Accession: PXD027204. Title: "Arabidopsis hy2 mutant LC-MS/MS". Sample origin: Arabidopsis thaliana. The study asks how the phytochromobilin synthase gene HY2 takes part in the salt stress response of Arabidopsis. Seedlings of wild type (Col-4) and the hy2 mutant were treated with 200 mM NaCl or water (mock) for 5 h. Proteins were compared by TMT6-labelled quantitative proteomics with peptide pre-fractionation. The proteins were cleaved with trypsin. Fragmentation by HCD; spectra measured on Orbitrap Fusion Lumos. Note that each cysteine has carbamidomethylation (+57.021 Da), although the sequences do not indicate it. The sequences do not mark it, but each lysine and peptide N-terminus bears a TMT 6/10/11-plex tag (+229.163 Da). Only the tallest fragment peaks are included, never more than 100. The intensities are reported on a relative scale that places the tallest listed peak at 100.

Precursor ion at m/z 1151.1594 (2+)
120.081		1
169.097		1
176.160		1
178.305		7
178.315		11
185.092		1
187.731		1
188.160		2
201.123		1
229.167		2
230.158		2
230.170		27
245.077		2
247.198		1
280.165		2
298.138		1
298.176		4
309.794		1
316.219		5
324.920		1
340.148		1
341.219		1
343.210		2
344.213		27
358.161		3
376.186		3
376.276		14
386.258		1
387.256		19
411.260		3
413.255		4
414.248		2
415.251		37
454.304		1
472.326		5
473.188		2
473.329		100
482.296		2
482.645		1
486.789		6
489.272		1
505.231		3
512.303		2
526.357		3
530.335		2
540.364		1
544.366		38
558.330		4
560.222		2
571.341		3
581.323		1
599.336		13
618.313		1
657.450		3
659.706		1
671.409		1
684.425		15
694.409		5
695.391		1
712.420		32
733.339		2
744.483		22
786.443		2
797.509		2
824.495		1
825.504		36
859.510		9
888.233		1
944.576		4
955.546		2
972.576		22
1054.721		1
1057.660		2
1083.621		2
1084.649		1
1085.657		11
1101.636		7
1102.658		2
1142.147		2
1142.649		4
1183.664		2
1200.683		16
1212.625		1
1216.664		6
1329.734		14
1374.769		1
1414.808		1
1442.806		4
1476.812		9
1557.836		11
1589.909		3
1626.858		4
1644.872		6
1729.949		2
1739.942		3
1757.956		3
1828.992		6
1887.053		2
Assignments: y1 +K at 376.276; y2 +P at 473.329; y3 +A at 544.366; y4 +I at 657.450; y5 +S at 744.483; y6 +D at 859.510; y8 +EI at 1101.636; y9 +D at 1216.664; y11 +FI at 1476.812; y12 +I at 1589.909; b1 +N at 344.213; b2 +A at 415.251; b3 +P at 512.303; b4 +S at 599.336; b5 +I at 712.420; b6 +I at 825.504; b7 +F at 972.576; b8 +I at 1085.657; b9 +D at 1200.683; b10 +E at 1329.734; b11 +I at 1442.806; b12 +D at 1557.836; b13 +S at 1644.872; b14 +I at 1757.956; b15 +A at 1828.992; y3-H2O at 526.357; y8-H2O at 1083.621; y12-H2O 2+ at 786.443; b4-H2O at 581.323; b5-H2O at 694.409; b5-NH3 at 695.391; b7-NH3 at 955.546; b9-NH3 at 1183.664; b13-H2O at 1626.858; b14-H2O at 1739.942; a1 at 316.219; a2 at 387.256; a4 at 571.341; a5 at 684.425; a6 at 797.509; a7 at 944.576; a8 at 1057.660; a11 at 1414.808; a14 at 1729.949; prec-H2O 2+ at 1142.147; prec-NH3 2+ at 1142.649; internal-AP at 169.097; internal-PS at 185.092; internal-SI at 201.123; internal-DE at 245.077; internal-PSI-H2O at 280.165; internal-PSI at 298.176; internal-IDE at 358.161; internal-FID at 376.186; internal-PSII at 411.260; internal-DEID at 473.188; internal-IFID at 489.272; internal-FIDE at 505.231; internal-PSIIF at 558.330; internal-PSIIFI at 671.409; imm(F) at 120.081; intact tag at 230.170
Top hit: NAPSIIFIDEIDSIAPK, very high, 99%
Elemental formula: C100[13C]8H175N21[15N]2O31
Monoisotopic mass: 2300.3033 Da
Mass error: +0.4 ppm
Intensity explained: 88%
Bonds covered: 16 of 16
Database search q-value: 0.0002
Stretches of unproven order: none